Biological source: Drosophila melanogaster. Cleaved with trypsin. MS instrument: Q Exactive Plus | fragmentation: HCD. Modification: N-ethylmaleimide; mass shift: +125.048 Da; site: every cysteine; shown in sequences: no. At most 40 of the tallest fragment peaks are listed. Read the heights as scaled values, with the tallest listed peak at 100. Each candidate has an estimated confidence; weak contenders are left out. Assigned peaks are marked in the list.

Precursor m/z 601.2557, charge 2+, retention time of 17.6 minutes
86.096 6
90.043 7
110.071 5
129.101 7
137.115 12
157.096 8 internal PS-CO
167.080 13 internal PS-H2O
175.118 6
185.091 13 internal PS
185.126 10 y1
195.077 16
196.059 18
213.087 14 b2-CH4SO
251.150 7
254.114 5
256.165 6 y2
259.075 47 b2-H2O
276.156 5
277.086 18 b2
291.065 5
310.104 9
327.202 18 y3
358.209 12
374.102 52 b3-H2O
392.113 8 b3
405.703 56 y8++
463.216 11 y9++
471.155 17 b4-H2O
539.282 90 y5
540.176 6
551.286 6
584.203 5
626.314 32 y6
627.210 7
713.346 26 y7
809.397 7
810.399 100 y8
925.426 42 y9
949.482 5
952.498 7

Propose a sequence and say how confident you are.
#1 EM(+15.99)DPSSPDAAR(+10.01)	confident

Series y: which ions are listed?
y1, y2, y3, y5, y6, y7, y8 and y9.

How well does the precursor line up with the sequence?
m/z (calc) = 601.2551; error = +1.0 ppm.

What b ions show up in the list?
b2 and b3.

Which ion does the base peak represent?
m/z 810.399 represents y8, namely the last 8 residues (PSSPDAAR), charge 1+.